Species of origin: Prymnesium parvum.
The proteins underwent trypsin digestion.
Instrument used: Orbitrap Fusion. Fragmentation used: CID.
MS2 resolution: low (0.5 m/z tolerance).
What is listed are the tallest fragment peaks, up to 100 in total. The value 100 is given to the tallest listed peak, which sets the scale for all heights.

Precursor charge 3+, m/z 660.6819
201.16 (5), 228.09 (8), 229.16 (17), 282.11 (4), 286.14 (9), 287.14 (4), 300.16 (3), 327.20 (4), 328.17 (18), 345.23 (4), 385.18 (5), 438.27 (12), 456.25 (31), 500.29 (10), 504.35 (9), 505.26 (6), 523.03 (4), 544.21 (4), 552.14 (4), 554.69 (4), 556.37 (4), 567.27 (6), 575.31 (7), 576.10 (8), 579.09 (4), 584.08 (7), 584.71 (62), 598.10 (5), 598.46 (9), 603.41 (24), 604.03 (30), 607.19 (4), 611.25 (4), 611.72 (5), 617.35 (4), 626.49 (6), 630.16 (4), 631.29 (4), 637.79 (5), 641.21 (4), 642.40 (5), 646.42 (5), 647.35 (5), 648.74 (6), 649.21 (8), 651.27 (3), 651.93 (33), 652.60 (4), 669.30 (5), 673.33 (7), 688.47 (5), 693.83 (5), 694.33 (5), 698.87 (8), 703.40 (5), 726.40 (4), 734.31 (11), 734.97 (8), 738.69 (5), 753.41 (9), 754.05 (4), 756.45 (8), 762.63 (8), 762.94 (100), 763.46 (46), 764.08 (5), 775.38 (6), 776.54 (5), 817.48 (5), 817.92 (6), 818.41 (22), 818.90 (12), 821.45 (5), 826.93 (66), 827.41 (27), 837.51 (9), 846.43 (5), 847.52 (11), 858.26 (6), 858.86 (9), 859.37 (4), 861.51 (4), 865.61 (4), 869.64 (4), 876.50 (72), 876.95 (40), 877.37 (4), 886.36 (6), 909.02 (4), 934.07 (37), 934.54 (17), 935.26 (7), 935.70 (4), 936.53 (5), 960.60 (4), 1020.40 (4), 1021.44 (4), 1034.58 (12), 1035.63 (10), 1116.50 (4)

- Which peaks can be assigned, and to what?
  y6 598.46 | y8 756.45 | y14++ 698.87 | y15++ 734.31 | y16++ 762.94 | y17++ 826.93 | y18++ 876.50 | y18+++ 584.71 | y19++ 934.07 | b2 229.16 | b3 328.17 | b4 456.25 | b4-H2O 438.27 | b6-NH3 567.27 | b12-H2O++ 604.03 | y17-NH3++ or y17-H2O++ 818.41

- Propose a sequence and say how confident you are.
  1) IDVQGADVEALLSAGSHVAK (confidence 99%)

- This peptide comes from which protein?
  Methyltransferase FkbM domain-containing protein (AB1Y20_012437, A0AB34IIR3), residues 177 to 196.

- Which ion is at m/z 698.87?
  That peak, m/z 698.87, is y14++: the last 14 residues (DVEALLSAGSHVAK), charge 2+.

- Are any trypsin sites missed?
  Missed sites: 0.